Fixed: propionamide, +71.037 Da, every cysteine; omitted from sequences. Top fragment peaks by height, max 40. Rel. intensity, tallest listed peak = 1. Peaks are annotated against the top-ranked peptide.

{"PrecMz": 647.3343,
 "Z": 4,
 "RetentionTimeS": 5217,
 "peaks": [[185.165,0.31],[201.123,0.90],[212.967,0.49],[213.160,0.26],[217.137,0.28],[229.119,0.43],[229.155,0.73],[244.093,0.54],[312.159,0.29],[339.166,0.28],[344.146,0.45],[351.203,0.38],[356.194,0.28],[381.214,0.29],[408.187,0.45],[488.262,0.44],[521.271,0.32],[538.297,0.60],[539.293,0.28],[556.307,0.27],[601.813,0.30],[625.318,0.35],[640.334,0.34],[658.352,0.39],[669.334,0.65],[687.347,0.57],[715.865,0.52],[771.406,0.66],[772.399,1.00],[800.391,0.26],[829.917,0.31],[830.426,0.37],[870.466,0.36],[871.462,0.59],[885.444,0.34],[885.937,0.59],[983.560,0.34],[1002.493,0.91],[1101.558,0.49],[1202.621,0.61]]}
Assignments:
201.123  int. LS
229.119  int. DL
244.093  int. QD
339.166  b3-NH3
344.146  int. DLD
351.203  y3
356.194  b3
488.262  y4
538.297  b5-H2O
539.293  b5-NH3
556.307  b5
601.813  y10++
625.318  y5
658.352  y11++
669.334  b6-H2O
687.347  b6
715.865  y12++
772.399  y6
829.917  y14++
830.426  y14++ isotope
871.462  y7
885.444  y15-NH3++
1002.493  y8
1101.558  y9
1202.621  y10
Suggested sequence: QNLSIMIQDLDITVMVFHHFGK
Confidence: very strong
Could also be: none found
PTMs: none
Elemental formula: C117H184N30O32S2
Calculated monoisotopic mass: 2585.3134 Da
Precursor error: -2.1 ppm
Matched intensity: 67%
From protein: Carnitine O-acetyltransferase (CRAT, Q08DN5)
Protein positions: 398-419
Precursor neutral mass: 2585.308 Da
Residues the ladder does not order: Q1-L3, S4-I5, I7-Q8, D9-L10, F20-K22
Likely interfering peptide: VLDPNTVFALVNYISFK (3+, m/z 647.35): b2 213.160, y3 381.214, b6 640.334, y6 771.406, y7 870.466, y8 983.560

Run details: Biological source: Bos taurus. The sample: strain: German Holstein; material: kidney cortex and medulla; medium: total mixed ration, 15% crude protein. enzyme=trypsin. The instrument used was Q Exactive HF.